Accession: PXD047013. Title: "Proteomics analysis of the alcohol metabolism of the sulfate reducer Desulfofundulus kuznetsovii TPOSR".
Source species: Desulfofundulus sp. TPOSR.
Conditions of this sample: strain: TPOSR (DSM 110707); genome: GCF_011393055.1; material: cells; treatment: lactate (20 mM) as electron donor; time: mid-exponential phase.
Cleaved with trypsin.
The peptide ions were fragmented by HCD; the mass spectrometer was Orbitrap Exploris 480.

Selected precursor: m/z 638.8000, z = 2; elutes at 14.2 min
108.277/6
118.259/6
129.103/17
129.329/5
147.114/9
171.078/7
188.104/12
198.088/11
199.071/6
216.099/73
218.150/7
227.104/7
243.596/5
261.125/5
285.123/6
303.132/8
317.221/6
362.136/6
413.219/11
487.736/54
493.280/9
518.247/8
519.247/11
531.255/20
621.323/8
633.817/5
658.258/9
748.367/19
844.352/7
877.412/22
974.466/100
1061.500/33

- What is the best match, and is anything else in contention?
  {"NTSPEECAQVAK": "very strong"}

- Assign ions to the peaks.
  129.10: y1-H2O, 147.11: y1, 188.10: a2, 198.09: b2-H2O, 199.07: b2-NH3, 216.10: b2, 218.15: y2, 227.10: int PE, 285.12: b3-H2O, 303.13: b3, 317.22: y3, 487.74: y9++, 531.26: y10++, 748.37: y7, 877.41: y8, 974.47: y9, 1061.50: y10